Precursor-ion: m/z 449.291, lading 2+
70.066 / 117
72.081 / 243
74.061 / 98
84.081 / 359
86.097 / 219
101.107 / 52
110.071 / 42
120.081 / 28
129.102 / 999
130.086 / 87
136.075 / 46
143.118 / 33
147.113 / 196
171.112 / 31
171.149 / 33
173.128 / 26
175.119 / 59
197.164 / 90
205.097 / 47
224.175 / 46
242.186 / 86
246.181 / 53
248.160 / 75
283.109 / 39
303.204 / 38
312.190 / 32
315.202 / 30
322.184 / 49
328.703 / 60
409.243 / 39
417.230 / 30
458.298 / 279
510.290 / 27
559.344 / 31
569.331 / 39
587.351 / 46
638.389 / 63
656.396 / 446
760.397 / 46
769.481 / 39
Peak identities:
147.113: y(1)
248.160: y(2)
458.298: y(4)
559.344: y(5)
656.396: y(6)
328.703: y(6)(2+)
769.481: y(7)
242.186: b(2)
129.102: y(1)-H2O
130.086: y(1)-NH3
638.389: y(6)-H2O
224.175: b(2)-H2O
101.107: a(1)
312.190: int LPT
409.243: int LPTP
510.290: int PTPIT
70.066: P immonium
74.061: T immonium
84.081: K-NH3 immonium
86.097: L/I immonium
Rank 1: KLPTPITK
Confidence: very high, 99%
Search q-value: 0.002
Observed mass: 896.567 Da
Order taken from the database: P5-I6

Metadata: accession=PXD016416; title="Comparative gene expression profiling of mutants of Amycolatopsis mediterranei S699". The analysed material came from Amycolatopsis mediterranei S699. The sample: material: cells. Protease for the digest: trypsin. Mass spectrometer used: Q Exactive.